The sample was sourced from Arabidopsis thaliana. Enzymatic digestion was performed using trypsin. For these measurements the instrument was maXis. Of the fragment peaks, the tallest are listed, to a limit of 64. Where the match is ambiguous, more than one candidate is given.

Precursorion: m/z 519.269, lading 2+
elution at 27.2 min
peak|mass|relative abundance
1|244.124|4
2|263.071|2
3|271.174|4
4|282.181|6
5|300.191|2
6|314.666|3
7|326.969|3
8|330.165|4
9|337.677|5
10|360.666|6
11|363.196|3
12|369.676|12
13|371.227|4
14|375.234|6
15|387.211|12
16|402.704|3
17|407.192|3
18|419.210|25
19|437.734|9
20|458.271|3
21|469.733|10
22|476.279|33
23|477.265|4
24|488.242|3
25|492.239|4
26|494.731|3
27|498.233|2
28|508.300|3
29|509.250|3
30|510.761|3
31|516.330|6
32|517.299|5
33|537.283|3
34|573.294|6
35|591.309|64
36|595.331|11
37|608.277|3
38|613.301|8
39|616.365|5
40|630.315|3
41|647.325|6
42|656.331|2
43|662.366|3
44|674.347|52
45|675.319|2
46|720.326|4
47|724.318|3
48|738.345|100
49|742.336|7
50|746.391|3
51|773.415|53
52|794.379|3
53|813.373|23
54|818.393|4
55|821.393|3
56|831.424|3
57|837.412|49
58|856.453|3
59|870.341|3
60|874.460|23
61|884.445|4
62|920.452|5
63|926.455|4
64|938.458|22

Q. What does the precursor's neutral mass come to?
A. 1036.523 Da, obtained as 2 × (m/z − 1.00728).

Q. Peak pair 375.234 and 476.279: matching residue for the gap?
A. The gap equals 101.045 and corresponds to threonine (T), which has a residue mass of 101.048.

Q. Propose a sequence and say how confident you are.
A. VTVM[Oxidation]DTLSR (99%)

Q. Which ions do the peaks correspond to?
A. 738.345 [y6] | 591.309 [y5] | 773.415 [y7-CH4SO] | 674.347 [y6-CH4SO] | 837.412 [y7] | 476.279 [y4] | 419.210 [y7++] | 874.460 [y8-CH4SO] | 938.458 [y8] | 369.676 [y6++] | 387.211 [y7-CH4SO++] | 469.733 [y8++] | 437.734 [y8-CH4SO++] | 375.234 [y3] | 282.181 [b3-H2O] | 573.294 [y5-H2O] | 360.666 [y6-H2O++] | 337.677 [y6-CH4SO++] | 920.452 [y8-H2O] | 720.326 [y6-H2O] | 330.165 [internal DTL] | 458.271 [y4-H2O] | 263.071 [internal M[Oxidation]D] | 300.191 [b3]

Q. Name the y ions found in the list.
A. y3, y4, y5, y6, y7 and y8.

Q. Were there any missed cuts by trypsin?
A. No.

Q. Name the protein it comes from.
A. 26S proteasome non-ATPase regulatory subunit 2 homolog A (RPN1A, Q9SIV2), residues 686 to 694 (shared; other genes: 3).

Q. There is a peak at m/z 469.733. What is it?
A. The ion y8++ gives the peak at m/z 469.733; it corresponds to the last 8 residues (TVMDTLSR), charge 2+.